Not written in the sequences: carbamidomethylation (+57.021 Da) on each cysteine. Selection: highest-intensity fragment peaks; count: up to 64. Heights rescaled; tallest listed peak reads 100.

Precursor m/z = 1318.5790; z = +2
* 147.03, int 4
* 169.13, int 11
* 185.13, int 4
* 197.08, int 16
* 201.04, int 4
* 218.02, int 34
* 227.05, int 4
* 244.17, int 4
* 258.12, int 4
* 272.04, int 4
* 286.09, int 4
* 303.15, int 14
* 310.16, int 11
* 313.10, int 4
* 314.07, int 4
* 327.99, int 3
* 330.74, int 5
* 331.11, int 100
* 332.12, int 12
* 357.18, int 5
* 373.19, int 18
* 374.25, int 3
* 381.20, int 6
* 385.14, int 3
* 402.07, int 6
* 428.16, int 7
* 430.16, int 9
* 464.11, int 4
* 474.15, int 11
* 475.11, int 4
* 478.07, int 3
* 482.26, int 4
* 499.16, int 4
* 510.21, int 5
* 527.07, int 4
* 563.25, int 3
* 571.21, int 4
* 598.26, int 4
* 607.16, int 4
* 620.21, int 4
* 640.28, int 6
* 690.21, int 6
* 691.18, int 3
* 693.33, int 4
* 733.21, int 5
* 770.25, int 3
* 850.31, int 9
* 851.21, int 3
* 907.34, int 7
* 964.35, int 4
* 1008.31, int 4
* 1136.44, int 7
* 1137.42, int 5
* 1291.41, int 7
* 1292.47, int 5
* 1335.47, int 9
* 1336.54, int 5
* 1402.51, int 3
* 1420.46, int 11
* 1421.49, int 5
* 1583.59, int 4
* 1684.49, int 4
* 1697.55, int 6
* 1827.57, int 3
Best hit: CGLVPVLAENYEN(-nh3)EGTGCTDTPEK
ID confidence: leaning, 70%
Other candidates: other [doubtful, 30%]
Identified fragments: y1+ (147.03), b2+ (218.02), y2-H2O+ (258.12), a3+ (303.15), b3-H2O+ (313.10), b3-NH3+ (314.07), b3+ (331.11), y3+ (373.19), y3+ M+1 (374.25), b4+ (430.16), y4+ (474.15), y4+ M+1 (475.11), a5+ (499.16), b5-NH3+ (510.21), b5+ (527.07), y5-H2O+ (571.21), a6+ (598.26), y6+ (690.21), y7+ (850.31), y7+ M+1 (851.21), y8+ (907.34), y9+ (1008.31), y12+ (1291.41), y12+ M+1 (1292.47), y13-H2O+ (1402.51), y13+ (1420.46), y13+ M+1 (1421.49), y14+ (1583.59), y15+ (1697.55)

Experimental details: Proteins were digested with trypsin. Which fragmentation method? HCD. Expect fragment mass errors of up to 0.5 m/z.